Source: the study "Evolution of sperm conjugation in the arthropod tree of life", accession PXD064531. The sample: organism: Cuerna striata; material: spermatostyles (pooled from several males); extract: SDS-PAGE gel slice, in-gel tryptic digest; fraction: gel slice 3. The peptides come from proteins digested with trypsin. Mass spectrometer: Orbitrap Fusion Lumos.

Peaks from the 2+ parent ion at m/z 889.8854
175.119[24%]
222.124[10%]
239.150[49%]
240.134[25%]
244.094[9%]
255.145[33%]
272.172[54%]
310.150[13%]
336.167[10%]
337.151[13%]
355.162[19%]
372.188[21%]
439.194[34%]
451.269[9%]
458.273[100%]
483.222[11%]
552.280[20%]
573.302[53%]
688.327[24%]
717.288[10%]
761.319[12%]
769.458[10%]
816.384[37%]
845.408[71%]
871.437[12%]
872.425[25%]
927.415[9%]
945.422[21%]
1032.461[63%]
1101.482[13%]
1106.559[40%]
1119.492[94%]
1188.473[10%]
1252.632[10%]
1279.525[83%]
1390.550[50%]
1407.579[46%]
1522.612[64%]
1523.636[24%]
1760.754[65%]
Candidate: QKDQC[Carbamidomethyl]SSEQDDSVPR
Confidence in the match: confident
Modified residues: carbamidomethylation on C5; Elemental formula: C68H111N23O31S; Calculated mass: 1777.7537 Da; Share of listed intensity explained: 69%; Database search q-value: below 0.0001; Protein match: Glyceraldehyde 3-phosphate dehydrogenase NAD(P) binding domain-containing protein (g.25440, A0A1B6EKT3); Residues the ladder does not order: Q1-K2, S12-V13
Fragment ions: 175.12 y1 | 239.15 b2-H2O | 240.13 b2-NH3 | 244.09 internal DQ | 255.15 y2-NH3 | 272.17 y2 | 355.16 b3-NH3 | 372.19 b3 | 458.27 y4 | 483.22 b4-NH3 | 573.30 y5 | 688.33 y6 | 816.38 y7 | 927.42 y8-H2O | 945.42 y8 | 1032.46 y9 | 1101.48 y10-H2O | 1119.49 y10 | 1279.53 y11 | 1390.55 y12-NH3 | 1407.58 y12 | 1522.61 y13